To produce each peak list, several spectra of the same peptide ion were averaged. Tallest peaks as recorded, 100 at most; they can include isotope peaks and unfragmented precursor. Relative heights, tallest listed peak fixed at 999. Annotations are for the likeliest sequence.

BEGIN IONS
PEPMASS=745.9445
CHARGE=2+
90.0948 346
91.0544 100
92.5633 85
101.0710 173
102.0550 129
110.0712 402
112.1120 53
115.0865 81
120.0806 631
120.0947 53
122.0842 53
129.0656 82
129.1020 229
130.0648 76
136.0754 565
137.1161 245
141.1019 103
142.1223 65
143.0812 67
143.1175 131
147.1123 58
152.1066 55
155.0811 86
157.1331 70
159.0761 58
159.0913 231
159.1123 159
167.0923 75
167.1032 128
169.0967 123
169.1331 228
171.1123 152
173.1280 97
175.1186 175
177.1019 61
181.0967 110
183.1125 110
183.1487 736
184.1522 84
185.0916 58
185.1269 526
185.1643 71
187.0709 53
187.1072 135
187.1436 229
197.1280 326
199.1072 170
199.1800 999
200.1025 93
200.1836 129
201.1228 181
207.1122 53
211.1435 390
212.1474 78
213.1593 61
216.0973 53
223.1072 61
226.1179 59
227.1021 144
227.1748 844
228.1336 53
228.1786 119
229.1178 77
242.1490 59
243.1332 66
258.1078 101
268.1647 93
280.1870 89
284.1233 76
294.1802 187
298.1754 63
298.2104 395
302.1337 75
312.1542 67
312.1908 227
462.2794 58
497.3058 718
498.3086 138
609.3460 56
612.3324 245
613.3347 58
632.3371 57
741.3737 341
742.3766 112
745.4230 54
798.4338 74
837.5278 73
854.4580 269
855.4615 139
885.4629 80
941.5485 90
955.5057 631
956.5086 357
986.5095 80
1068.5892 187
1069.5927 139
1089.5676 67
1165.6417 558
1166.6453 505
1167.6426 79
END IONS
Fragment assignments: y1 +R(+10.01) (185.1269) | y2 +I (298.2104) | y4 +AQ (497.3058) | y5 +D (612.3324) | y6 +E (741.3737) | y7 +I (854.4580) | y8 +T (955.5057) | y9 +L (1068.5892) | y10 +P (1165.6417) | b2 +IL (227.1748) | a2 (199.1800) | int PLT-H2O (294.1802) | int PLT (312.1908) | immonium Q (101.0710) | immonium E (102.0550) | a2 13C (200.1836) | b2 13C (228.1786) | y4 13C (498.3086) | y5 13C (613.3347) | y6 13C (742.3766) | y7 13C (855.4615) | y8 13C (956.5086) | y9 13C (1069.5927) | y10 13C (1166.6453) | y10 13C2 (1167.6426)
Rank 1: ILVPLTIEDAQIR(+10.01) (99%)
Modified residues: a heavy SILAC label on R13
Chemical formula: C61[13C]6H117N13[15N]4O20
Theoretical neutral mass: 1489.8743 Da
Protein match: 4-aminobutyrate aminotransferase GabT (gabT, P22256)
Organism: Escherichia coli
Stretches of unproven order: A10-Q11

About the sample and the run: Taxon: Escherichia coli. The fragments were produced by HCD.